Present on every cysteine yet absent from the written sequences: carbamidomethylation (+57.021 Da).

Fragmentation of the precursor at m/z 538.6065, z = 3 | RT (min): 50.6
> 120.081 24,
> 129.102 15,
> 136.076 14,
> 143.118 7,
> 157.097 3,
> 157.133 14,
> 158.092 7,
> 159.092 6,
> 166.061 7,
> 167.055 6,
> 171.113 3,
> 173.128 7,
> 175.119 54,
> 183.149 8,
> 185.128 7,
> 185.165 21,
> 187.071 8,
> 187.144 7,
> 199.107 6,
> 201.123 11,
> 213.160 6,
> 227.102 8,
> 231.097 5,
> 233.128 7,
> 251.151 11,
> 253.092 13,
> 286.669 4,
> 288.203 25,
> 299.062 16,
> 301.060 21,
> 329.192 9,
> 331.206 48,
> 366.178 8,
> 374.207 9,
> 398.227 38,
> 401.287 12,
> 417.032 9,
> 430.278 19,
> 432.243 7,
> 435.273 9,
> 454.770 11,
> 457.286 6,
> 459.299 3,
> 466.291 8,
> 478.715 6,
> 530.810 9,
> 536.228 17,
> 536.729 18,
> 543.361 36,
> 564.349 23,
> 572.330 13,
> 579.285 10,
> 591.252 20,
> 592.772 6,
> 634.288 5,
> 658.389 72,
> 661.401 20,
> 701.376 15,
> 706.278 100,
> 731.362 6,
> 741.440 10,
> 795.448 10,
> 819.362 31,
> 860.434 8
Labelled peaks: b6 (706.28), y6 (658.39), y1 (175.12), y3 (331.21), y7^2 (398.23), y5 (543.36), b7 (819.36), Imm-F (120.08), internal-LV-28 (185.17), b5 (591.25), y4 (430.28), b9^2 iso1 (536.73), b9^2 (536.23), internal-VG-28 (129.10), internal-HD (253.09), internal-IH (251.15), y8^2 (454.77), y7 (795.45), internal-DIH (366.18), y1-17 (158.09), internal-LV (213.16), b8^2 (478.72), b10^2 (592.77), internal-VG (157.10)
Sequences that fit:
1. GRDFDDIHDLVGVR: 0.99
Mods: none | Monoisotopic mass: 1612.7958 Da | Error: +1.2 ppm | Share of listed intensity explained: 60% | Bonds covered: 8 of 13 | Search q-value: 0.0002 | Organism: Mycobacterium tuberculosis | Measured neutral mass: 1612.798 Da

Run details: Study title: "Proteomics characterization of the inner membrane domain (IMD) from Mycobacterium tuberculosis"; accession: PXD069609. Sample source (organism): Mycobacterium tuberculosis TBR27. Sample conditions: material: inner membrane domain fraction; medium: Middlebrook 7H9 with OADC. Protease: trypsin. The mass spectrometer was Q Exactive.